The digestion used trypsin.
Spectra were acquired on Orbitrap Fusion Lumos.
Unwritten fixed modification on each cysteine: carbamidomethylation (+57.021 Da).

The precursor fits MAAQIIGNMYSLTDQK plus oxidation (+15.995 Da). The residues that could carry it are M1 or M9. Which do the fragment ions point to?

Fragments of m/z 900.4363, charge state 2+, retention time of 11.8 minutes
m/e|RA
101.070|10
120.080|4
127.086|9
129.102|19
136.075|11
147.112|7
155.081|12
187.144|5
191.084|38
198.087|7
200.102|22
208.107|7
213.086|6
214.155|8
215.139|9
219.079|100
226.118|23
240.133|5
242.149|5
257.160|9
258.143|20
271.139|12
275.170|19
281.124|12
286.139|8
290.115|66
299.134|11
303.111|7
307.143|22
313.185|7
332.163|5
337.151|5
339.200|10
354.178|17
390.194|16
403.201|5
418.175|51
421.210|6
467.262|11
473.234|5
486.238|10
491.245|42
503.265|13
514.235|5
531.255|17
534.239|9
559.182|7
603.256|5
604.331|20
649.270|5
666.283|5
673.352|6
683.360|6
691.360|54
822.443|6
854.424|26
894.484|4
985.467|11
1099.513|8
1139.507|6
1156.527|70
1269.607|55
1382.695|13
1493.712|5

With the modification on M1 there is a fit to b2 at 219.079, b3 at 290.115 and y10 at 1156.527; with it on M9 there is not. The modification resides on M1; written in full, M(ox)AAQIIGNMYSLTDQK.

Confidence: 0.99
Annotated peaks:
ion	m/z
b2	219.079
y10	1156.527
b3	290.115
y11	1269.607
y6	691.360
b4	418.175
y4	491.245
a2	191.084
y7	854.424
b3-CH4SO	226.118
int AQ	200.102
y2-NH3	258.143
y5	604.331
y2	275.170
y1-H2O	129.102
b4-CH4SO	354.178
b5	531.255
y3	390.194
a5	503.265
y12	1382.695
b2-CH4SO	155.081
int AAQ	271.139
imm(Y)	136.075
b5-CH4SO	467.262
y8	985.467
imm(Q)	101.070
int LT	215.139
y2-H2O	257.160
int QI-CO	214.155
y9	1099.513
int GNM	303.111
int AQI	313.185
y1	147.112
y10-NH3	1139.507
y6-H2O	673.352
b7-H2O	683.360
y13-NH3	1493.712
int QI	242.149
b5-NH3	514.235
int LT-CO	187.144
y4-H2O	473.234